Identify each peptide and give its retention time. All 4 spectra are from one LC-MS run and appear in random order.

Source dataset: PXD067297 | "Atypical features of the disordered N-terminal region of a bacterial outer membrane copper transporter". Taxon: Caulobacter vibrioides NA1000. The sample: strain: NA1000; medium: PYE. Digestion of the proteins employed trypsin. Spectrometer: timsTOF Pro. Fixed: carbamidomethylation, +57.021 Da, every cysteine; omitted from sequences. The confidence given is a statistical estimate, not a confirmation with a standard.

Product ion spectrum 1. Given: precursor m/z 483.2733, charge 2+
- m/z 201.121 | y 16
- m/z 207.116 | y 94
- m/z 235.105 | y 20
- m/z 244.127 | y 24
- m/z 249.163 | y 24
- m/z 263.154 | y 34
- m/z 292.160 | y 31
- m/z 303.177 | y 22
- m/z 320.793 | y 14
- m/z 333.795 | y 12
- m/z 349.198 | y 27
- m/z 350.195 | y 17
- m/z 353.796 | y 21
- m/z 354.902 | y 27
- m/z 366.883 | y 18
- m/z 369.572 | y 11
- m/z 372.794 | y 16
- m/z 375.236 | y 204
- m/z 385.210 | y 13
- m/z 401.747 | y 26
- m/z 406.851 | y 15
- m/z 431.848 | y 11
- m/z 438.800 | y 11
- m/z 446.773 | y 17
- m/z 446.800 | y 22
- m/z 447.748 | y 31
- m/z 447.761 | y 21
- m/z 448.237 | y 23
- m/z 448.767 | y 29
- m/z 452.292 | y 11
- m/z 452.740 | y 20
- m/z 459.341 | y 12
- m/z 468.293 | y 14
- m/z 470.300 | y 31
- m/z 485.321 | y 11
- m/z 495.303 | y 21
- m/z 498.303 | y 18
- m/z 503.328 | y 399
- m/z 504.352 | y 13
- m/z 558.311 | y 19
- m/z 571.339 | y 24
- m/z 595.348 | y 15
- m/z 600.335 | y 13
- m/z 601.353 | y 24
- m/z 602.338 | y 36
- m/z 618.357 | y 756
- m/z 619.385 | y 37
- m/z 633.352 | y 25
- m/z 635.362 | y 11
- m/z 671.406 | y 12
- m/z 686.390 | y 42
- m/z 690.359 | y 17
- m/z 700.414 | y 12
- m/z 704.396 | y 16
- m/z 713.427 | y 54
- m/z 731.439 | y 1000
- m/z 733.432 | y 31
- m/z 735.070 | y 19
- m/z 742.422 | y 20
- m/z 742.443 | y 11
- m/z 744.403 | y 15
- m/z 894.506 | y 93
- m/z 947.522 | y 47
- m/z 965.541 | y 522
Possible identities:
1) AYLDKLSR 99%
Ions assigned:
731.439	y6
618.357	y5
965.541	precursor
503.328	y4
375.236	y3
207.116	a2
894.506	y7
713.427	y6-18
686.390	b6-18
470.300	internal-LDKL
244.127	internal-DK
447.761	y7^2
235.105	b2
201.121	internal-LS
704.396	b6
600.335	y5-18
485.321	y4-18
RT (min): 17.9

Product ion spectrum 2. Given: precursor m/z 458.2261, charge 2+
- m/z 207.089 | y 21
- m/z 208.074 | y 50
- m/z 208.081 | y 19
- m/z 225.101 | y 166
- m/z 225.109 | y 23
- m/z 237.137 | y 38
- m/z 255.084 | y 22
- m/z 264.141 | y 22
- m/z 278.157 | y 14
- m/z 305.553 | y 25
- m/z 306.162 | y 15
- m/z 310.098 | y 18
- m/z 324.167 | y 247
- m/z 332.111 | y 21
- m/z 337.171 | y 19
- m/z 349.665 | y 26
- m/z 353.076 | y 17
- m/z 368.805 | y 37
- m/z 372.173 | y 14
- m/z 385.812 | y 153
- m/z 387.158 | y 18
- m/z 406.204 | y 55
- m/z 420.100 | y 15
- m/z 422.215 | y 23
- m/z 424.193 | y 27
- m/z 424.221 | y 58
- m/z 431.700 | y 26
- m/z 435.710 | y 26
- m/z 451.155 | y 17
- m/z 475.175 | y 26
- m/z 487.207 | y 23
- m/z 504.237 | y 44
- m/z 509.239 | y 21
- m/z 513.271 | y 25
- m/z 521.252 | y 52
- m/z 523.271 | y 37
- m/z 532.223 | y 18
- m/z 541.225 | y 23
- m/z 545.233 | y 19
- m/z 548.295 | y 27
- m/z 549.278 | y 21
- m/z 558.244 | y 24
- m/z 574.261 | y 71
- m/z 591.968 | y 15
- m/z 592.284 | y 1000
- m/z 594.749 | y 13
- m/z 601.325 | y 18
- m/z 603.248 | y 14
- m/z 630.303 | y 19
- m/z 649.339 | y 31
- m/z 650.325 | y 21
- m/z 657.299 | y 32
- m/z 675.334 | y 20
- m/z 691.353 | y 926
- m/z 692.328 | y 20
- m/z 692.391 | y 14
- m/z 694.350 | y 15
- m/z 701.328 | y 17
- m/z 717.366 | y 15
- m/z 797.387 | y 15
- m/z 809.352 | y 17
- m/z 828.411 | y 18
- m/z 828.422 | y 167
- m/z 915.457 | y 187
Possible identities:
1) SHVANTMR 99%
Ions assigned:
592.284	y5
691.353	y6
324.167	b3
225.101	b2
406.204	y7-17^2
521.252	y4
422.215	internal-HVAN
509.239	b5
207.089	b2-18
337.171	y6-18^2
828.411	y7
306.162	y2
RT (min): 7.7

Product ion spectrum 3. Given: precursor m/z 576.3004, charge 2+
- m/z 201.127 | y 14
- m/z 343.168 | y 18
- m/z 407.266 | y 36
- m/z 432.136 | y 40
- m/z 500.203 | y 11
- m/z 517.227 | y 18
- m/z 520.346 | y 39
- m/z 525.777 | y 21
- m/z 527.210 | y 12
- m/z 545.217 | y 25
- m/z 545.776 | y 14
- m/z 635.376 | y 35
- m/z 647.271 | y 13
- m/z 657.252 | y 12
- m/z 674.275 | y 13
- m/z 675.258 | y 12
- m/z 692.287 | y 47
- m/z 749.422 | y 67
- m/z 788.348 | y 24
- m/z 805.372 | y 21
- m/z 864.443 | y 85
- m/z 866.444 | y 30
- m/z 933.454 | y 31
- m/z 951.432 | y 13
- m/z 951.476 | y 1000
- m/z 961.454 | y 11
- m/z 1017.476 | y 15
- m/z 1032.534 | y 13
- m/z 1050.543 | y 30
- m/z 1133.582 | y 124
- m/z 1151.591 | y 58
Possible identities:
1) TVSDNDLFLK 99%
Ions assigned:
951.476	y8
864.443	y7
749.422	y6
1151.591	precursor
432.136	internal-SDND
520.346	y4
407.266	y3
635.376	y5
933.454	y8-18
1050.543	y9
525.777	y9^2
517.227	b5
201.127	b2
1032.534	y9-18
500.203	b5-17
RT (min): 31.4

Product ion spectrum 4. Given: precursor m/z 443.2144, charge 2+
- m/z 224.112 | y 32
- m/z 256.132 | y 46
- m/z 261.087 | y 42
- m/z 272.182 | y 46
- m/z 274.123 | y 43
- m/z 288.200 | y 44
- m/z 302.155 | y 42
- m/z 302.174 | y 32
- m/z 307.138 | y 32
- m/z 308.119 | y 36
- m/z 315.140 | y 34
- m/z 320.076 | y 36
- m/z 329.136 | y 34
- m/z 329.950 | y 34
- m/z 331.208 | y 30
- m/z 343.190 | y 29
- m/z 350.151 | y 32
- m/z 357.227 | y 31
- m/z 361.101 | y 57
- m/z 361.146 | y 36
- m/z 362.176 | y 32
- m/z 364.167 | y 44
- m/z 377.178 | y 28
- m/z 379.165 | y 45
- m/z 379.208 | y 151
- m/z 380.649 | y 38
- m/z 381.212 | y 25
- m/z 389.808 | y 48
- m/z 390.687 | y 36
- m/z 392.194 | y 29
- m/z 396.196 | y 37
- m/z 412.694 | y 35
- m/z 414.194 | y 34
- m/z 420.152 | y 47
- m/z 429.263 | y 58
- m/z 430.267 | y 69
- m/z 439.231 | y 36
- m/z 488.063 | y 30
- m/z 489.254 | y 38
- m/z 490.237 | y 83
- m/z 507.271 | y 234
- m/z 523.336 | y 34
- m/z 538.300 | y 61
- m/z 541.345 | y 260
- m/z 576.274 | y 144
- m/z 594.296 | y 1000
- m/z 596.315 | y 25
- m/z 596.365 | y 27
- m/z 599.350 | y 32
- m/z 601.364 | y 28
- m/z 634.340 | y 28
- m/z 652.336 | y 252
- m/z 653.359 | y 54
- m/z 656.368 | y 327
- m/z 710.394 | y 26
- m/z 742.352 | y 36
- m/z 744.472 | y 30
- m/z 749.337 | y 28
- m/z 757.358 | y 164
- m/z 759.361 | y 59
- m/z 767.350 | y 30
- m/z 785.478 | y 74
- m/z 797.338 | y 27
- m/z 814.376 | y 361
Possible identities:
1) AGYSQGFR 99%
Ions assigned:
594.296	y5
814.376	y7
507.271	y4
757.358	y6
379.208	y3
490.237	y4-17
379.165	b4
274.123	b3-18
489.254	y4-18
361.146	b4-18
362.176	y3-17
RT (min): 14.4